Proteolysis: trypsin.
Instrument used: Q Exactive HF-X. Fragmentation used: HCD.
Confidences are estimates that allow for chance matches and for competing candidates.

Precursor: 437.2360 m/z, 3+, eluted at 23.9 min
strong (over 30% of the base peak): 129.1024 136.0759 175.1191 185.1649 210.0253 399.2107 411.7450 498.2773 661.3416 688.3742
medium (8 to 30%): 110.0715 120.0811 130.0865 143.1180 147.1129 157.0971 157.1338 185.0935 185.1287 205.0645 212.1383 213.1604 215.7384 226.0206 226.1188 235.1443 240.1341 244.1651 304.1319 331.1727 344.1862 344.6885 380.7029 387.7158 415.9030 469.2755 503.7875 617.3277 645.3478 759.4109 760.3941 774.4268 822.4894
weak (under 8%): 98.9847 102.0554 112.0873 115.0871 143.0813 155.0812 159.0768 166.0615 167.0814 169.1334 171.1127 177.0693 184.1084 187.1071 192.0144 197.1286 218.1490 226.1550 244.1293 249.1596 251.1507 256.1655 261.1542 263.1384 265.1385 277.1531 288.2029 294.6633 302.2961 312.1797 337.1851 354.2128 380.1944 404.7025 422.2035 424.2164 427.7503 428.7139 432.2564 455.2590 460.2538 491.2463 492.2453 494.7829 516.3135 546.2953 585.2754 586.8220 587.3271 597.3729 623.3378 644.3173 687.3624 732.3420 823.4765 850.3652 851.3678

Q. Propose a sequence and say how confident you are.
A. M[Oxidation]GVPSPQKPQPK
Certainty: confident

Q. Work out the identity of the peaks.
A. 147.11 (y1+); 244.17 (y2+); 469.28 (y4+); 235.14 (y4++); 597.37 (y5+); 822.49 (y7+); 411.75 (y7++); 455.26 (y8++); 503.79 (y9++); 205.06 (b2+); 304.13 (b3+); 585.28 (b6+); 129.10 (y1-H2O+); 130.09 (y1-NH3+); 226.16 (y2-H2O+); 354.21 (y3-H2O+); 494.78 (y9-H2O++); 240.13 (b3-CH4SO+); 337.19 (b4-CH4SO+); 424.22 (b5-CH4SO+); 177.07 (a2+); 415.90 (prec-CH4SO+++)

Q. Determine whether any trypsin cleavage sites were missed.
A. Count: 0.

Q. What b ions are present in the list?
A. b2, b3 and b6.